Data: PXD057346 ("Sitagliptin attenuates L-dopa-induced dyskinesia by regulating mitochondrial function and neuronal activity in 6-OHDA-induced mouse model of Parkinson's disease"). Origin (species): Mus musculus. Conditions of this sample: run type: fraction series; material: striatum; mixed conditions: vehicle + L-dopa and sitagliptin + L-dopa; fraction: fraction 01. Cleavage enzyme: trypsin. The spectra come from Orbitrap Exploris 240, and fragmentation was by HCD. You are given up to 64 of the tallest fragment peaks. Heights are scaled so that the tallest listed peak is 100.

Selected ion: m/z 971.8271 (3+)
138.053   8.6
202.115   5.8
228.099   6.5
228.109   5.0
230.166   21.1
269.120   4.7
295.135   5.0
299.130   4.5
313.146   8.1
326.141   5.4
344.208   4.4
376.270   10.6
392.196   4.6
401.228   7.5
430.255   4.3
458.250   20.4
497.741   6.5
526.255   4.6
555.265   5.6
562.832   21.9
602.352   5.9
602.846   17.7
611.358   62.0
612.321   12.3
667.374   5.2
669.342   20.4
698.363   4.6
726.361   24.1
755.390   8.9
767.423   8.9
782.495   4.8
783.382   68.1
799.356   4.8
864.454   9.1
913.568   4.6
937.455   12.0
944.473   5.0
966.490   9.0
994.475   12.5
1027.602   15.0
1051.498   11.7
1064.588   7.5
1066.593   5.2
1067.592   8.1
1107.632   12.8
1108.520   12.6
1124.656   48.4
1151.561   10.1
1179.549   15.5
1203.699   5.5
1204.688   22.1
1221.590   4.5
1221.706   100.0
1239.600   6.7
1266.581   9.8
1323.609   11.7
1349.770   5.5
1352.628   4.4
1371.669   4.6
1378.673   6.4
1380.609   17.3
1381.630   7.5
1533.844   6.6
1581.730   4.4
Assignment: [TMT6plex]-GGGGPGGGGPGGGGASGGPSQPPGGGGPGIRK[TMT6plex]
Conf.: confident
Calculated monoisotopic mass: 2912.5007 Da
Precursor error: -14.1 ppm
Share of listed intensity explained: 80%
Backbone bonds with an ion: 21 of 31
Observed mass: 2912.459 Da
Residues whose order the peaks leave open: G1-G2, P5-G6, P10-G11, P19-S20, G26-R31
Ion assignments:
  1221.71 y11
  783.38 b9
  611.36 y11++
  1124.66 y10
  726.36 b8
  1204.69 y11-NH3
  562.83 y10++
  230.17 cleaved tag
  669.34 b7
  458.25 b4
  602.85 y11-NH3++
  1179.55 b15
  1027.60 y9
  1107.63 y10-NH3
  1108.52 b14
  994.48 b12
  612.32 b6
  937.46 b11
  1323.61 b17
  1051.50 b13
  376.27 y1
  1151.56 a15
  1266.58 b16
  767.42 y14++
  755.39 a9
  313.15 int. PSQ
  401.23 b3
  1533.84 y14
  1349.77 y12
  326.14 int. PGGGG
  295.14 int. PSQ-H2O
  782.50 y5-NH3
  269.12 int. GGGP
  913.57 y7
  698.36 a8
  299.13 int. SGGP
  344.21 b2
  430.26 a4